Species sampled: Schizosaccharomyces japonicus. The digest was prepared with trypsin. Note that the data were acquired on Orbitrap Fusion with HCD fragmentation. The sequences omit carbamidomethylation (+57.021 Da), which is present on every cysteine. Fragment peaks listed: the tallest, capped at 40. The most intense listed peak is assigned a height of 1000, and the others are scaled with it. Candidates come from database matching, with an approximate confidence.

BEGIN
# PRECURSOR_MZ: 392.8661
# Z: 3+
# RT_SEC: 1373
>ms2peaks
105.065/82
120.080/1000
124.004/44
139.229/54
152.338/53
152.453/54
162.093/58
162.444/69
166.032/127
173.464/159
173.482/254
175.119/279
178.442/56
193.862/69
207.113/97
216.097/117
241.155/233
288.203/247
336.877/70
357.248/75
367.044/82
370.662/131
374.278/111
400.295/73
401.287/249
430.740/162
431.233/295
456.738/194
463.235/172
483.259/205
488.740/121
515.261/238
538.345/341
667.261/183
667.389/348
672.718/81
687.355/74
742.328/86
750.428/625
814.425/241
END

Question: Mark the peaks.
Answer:
120.080  F immonium
750.428  y6-CH4SO
667.389  y5
538.345  y4
175.119  y1
401.287  y3
288.203  y2
814.425  y6
515.261  y8^2
483.259  y8-CH4SO^2
463.235  y7-NH3^2
216.097  SQ internal
207.113  a2

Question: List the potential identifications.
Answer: FSQM[+15.9949]EHILR
Match probability: 99%

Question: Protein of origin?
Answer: Acetyl-CoA/biotin carboxylase (cut6, B6K3W9), residues 1067 to 1075.

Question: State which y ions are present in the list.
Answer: y1, y2, y3, y4, y5, y6 and y8.

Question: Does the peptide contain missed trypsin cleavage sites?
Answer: Zero.